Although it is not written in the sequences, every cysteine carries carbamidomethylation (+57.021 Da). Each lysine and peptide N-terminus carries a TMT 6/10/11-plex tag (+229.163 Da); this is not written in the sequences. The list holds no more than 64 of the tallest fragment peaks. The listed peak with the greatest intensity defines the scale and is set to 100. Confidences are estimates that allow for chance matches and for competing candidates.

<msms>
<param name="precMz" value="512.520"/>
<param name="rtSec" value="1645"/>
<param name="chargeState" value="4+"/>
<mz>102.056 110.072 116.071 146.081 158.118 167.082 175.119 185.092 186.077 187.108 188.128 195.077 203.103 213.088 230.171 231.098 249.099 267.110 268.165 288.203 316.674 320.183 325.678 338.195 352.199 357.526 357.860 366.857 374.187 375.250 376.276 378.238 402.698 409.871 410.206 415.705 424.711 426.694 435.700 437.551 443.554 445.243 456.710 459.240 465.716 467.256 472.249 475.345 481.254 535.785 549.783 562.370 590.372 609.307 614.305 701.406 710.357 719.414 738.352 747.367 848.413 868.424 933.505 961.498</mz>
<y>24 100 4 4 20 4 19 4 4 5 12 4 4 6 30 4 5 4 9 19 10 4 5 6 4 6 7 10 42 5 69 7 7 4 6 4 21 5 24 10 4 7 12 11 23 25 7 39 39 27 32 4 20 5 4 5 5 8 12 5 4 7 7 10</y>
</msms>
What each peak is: 376.276 (y1 +K); 475.345 (y2 +V); 590.372 (y3 +D); 719.414 (y4 +E); 316.674 (b3 2+ +MRD); 747.367 (b4 +D); 374.187 (b4 2+); 848.413 (b5 +T); 424.711 (b5 2+); 961.498 (b6 +L); 481.254 (b6 2+); 549.783 (b7 2+ +H); 366.857 (b7 3+); 614.305 (b8 2+ +E); 409.871 (b8 3+); 443.554 (b9 3+ +T); 701.406 (y4-H2O); 415.705 (b5-H2O 2+); 472.249 (b6-H2O 2+); 933.505 (a6); 203.103 (ET-CO internal); 213.088 (ET-H2O internal); 231.098 (ET internal); 249.099 (HE-H2O internal); 267.110 (HE internal); 352.199 (TLH internal); 102.056 (imm E); 110.072 (imm H); 230.171 (cleaved tag); 410.206 (b8 3+ 13C)
Sequence: MRDDTLHETEDVK
Match probability: 0.99
Mods: only the fixed ones; Formula: C80[13C]8H145N21[15N]2O30S; Calculated monoisotopic mass: 2046.0457 Da; Intensity explained: 61%; Bonds covered: 10 of 12; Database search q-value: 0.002; Source protein: Cytochrome b-c1 complex subunit 7 (Uqcrb, Q9D855); Protein positions: 33-45; Precursor neutral mass: 2046.051 Da; Cleavage: one end was not made by the enzyme

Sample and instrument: Biological source: Mus musculus. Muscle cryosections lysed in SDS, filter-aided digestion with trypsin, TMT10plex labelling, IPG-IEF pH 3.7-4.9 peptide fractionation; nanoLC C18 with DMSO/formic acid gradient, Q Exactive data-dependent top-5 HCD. Conditions of this sample: strain: C57BL/6 background; material: tibialis anterior muscle; health: mixed: healthy and Duchenne muscular dystrophy models; multiplexed genotypes: wild type, mdx, mdx52 (3 mice each); fraction: IEF fraction 43. Cleavage enzyme: trypsin. MS2 spectra: HCD, acquired on Q Exactive.